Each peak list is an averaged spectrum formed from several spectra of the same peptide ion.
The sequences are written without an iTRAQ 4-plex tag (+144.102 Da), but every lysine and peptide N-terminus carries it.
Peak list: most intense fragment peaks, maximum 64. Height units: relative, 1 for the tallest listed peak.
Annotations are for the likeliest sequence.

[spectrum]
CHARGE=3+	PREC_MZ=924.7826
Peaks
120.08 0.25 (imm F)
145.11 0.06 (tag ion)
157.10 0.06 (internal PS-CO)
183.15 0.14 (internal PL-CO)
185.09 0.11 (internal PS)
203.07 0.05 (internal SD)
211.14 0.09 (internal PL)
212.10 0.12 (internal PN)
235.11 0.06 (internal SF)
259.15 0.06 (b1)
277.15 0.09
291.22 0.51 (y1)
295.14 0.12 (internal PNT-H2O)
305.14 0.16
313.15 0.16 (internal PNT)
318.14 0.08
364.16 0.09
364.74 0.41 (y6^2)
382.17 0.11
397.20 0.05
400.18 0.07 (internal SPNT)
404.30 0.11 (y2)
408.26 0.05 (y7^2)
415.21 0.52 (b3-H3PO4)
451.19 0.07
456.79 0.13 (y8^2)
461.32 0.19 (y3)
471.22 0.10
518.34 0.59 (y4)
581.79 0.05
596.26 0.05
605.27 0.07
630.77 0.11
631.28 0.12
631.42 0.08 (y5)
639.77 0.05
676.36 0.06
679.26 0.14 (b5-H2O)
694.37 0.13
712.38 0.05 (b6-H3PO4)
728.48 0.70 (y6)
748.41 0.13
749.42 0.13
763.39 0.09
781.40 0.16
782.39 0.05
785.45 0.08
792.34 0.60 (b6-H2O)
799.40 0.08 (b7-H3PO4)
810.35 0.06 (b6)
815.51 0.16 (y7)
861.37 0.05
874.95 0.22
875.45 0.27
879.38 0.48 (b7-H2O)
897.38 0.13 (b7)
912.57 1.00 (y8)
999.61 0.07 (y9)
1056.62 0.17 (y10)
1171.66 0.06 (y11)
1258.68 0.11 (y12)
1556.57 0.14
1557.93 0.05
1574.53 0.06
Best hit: NSS(ph)PSISPNTSFASDGSPSPLGGIK
Confidence in the match: 0.80
Close rivals: NS(ph)SPSISPNTSFASDGSPSPLGGIK (confidence 0.20)
Source protein: 5'-3' exoribonuclease 2 (Xrn2, Q9DBR1)
Protein positions: 469-493
Taxon: Mus musculus

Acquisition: The specimen is from Mus musculus. For these spectra the fragmentation method was HCD.